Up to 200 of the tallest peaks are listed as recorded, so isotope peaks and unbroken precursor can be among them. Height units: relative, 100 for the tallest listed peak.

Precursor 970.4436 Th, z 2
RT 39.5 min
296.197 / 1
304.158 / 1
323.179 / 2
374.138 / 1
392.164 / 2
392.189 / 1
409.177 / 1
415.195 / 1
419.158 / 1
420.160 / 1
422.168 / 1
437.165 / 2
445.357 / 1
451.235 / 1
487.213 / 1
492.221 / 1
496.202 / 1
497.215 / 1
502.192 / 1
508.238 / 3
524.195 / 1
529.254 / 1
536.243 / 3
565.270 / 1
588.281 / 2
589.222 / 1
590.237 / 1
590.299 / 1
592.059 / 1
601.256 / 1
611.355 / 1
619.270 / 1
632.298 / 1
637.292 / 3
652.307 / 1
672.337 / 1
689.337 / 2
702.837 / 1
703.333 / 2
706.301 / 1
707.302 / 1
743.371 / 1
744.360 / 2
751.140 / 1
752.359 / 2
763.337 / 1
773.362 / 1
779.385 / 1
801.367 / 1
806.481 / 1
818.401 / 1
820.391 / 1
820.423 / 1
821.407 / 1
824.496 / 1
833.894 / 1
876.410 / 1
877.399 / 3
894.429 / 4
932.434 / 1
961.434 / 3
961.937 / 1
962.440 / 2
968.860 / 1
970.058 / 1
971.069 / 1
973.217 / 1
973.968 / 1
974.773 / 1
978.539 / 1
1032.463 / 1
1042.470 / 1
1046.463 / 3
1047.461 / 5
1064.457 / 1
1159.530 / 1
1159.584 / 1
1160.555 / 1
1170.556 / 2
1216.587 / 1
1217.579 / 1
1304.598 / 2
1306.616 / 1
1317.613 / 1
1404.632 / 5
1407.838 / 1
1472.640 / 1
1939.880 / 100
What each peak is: y2 +ER 304.158; y3 +F 451.235; y4 +H 588.281; y5 +T 689.337; y7 +DQ 932.434; y8 +N 1046.463; y9 +I 1159.530; y10 +G 1216.587; y11^2+ +S 652.307; y12 +T 1404.632; y12^2+ 702.837; y13^2+ +V 752.359; y14^2+ +Y 833.894; y15^2+ +S 877.399; b4 437.165; b5 +V 536.243; b6 +T 637.292; b9 +SGI 894.429; y13-H2O^2+ 743.371; b4-H2O 419.158; b6-H2O 619.270; b7-H2O 706.301; b8-H2O 763.337; b9-H2O 876.410; b14-NH3 1472.640; a5 508.238; precursor-H2O^2+ 961.434; precursor 1939.880; y12^2+ 13C 703.333; b7-H2O 13C 707.302; precursor-H2O^2+ 13C 961.937
Candidate sequences:
#1 GESYVTSGINDQTHFER (prob. 0.99)
Modified residues: none | Theoretical neutral mass: 1938.8708 Da | Precursor mass error: +1.0 ppm | Explained intensity: 73% | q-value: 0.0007 | Source protein: Putative porin (SAMN05444388_11364, A0A1M5UA42) | Protein positions: 309-325 | Measured neutral mass: 1938.873 Da | Termini: one end was not made by the enzyme

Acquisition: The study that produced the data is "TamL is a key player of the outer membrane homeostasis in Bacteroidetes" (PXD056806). Sample organism: Flavobacterium johnsoniae. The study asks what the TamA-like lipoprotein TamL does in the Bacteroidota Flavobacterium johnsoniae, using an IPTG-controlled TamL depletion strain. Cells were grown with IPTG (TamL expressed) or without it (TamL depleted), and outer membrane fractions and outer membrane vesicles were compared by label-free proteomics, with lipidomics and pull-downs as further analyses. Experimental condition: medium: CYE medium. Peptides were generated by digestion with trypsin. Spectra from timsTOF Pro.